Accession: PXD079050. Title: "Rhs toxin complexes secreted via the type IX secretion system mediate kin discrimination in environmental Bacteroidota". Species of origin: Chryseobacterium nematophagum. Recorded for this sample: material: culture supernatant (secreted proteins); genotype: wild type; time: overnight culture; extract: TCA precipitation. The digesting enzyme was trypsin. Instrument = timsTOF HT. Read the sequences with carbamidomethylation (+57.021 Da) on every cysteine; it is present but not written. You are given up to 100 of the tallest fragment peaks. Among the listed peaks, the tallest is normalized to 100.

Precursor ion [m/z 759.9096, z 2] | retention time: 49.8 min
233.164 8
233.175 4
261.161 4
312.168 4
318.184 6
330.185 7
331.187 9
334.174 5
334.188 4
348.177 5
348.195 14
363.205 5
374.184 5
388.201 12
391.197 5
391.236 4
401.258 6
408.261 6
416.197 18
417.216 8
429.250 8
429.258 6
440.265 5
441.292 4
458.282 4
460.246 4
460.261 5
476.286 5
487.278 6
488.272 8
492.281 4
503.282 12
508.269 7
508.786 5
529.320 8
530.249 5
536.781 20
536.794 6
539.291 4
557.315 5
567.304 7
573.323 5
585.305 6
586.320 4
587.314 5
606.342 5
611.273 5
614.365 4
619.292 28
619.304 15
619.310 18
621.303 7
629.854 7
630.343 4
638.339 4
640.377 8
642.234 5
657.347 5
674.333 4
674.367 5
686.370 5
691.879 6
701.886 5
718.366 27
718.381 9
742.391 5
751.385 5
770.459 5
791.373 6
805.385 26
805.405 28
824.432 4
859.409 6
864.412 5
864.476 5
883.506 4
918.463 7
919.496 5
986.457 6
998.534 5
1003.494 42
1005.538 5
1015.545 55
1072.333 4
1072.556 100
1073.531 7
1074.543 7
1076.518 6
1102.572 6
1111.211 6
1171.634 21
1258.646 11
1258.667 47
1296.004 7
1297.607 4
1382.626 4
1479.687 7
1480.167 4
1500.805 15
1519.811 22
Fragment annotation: a2 233.164 | b2 261.161 | b3-H2O 330.185 | b3 348.195 | y4 417.216 | b4-H2O 429.250 | y10^2 508.269 | y11^2 536.781 | y12^2 586.320 | y6 619.292 | y14^2 686.370 | y7 718.366 | precursor-NH3^2 751.385 | y8 805.405 | y10 1015.545 | y11 1072.556 | y12 1171.634 | y13 1258.667
Proposed sequence: FISVGPLSVMAQGGR
Conf.: 99%
Precursor mass error: +1.5 ppm; Matched intensity: 41%; Bond coverage: 9 of 14; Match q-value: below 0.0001; Species: Chryseobacterium nematophagum; Measured neutral mass: 1517.805 Da; Order taken from the database: P6-L7, M10-A11, Q12-R15